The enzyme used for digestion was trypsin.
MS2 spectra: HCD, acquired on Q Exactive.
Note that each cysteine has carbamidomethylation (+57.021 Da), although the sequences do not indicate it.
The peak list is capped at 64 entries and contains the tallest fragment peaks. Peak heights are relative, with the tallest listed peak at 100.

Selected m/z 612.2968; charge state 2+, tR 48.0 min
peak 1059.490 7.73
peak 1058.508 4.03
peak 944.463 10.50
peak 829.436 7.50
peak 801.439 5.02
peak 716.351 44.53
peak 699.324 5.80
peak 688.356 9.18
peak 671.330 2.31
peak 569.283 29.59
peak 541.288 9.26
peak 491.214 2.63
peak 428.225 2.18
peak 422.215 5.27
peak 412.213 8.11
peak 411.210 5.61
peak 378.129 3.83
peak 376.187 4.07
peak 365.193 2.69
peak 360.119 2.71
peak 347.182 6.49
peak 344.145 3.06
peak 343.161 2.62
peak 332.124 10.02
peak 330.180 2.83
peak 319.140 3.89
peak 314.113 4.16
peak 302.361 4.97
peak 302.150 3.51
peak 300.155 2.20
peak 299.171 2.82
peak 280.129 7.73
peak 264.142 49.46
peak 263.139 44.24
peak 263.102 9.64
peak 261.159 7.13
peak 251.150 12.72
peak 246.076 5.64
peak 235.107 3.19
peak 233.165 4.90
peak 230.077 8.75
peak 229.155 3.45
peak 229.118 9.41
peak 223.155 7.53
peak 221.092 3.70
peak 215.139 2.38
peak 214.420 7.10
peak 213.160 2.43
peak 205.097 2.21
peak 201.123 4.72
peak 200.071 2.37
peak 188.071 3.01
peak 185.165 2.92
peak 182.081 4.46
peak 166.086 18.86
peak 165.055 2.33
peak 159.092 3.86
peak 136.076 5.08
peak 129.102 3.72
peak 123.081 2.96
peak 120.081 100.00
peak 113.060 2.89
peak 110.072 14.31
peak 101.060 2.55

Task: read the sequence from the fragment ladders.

With m/z 612.2968 and charge 2+, the precursor has a neutral mass of 1222.579 Da.

b series | from N-terminus | start H+ (1.007):
b2 251.150: +250.143 = perhaps H + L/I (order unknown)
b3 365.193: +114.043 = N
b4 422.215: +57.022 = G
b5 569.283: +147.068 = F
b6 716.351: +147.068 = F
b7 829.436: +113.085 = L/I
b8 944.463: +115.027 = D
b9 1058.508: +114.045 = N
How far from the last b ion to MH+ minus water? 147.07 = F

Putting the steps together: [250.143 Da]NGFFLDNF. This is not a full sequence. Each L may be isoleucine.

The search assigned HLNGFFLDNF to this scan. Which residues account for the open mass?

- HL: calculated 250.143, observed 250.143
Peptide mass: 1222.577 Da (calculated).

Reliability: 99%
Explained peaks: 166.09: y1 | 280.13: y2 | 251.15: b2 | 365.19: b3 | 422.22: b4 | 569.28: b5 | 716.35: b6 | 829.44: b7 | 944.46: b8 | 1058.51: b9 | 263.10: y2-17 | 378.13: y3-17 | 491.21: y4-17 | 347.18: b3-18 | 699.32: b6-17 | 223.16: a2 | 541.29: a5 | 688.36: a6 | 801.44: a7 | 201.12: internal LD-28 | 205.10: internal GF | 229.12: internal LD | 230.08: internal DN | 233.17: internal FL-28 | 261.16: internal FL | 319.14: internal NGF | 343.16: internal LDN | 376.19: internal FLD | 110.07: H immonium | 120.08: F immonium